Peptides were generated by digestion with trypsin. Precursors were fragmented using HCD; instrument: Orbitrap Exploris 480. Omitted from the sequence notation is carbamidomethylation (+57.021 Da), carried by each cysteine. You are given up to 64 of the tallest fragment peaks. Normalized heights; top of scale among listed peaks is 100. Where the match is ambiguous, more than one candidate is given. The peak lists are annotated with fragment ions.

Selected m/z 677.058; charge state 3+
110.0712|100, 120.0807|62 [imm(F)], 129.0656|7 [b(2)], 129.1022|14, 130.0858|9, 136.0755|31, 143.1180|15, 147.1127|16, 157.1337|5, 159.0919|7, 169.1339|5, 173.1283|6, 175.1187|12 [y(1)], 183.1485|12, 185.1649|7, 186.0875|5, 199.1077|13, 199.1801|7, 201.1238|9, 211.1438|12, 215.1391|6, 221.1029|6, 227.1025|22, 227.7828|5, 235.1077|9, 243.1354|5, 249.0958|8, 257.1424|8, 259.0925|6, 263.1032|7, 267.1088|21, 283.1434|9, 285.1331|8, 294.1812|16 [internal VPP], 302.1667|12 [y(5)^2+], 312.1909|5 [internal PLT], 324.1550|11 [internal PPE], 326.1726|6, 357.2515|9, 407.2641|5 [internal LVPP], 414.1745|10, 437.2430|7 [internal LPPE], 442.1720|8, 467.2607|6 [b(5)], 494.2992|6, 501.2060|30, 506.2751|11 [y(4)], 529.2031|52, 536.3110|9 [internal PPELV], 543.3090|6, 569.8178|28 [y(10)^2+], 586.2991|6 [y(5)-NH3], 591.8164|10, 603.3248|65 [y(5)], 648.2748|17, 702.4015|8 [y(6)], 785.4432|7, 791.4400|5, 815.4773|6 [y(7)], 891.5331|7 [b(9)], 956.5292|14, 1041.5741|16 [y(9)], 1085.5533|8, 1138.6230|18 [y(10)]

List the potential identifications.
1. AGQPLPLTLPPELVPPSFR	probable

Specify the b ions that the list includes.
b2, b5 and b9.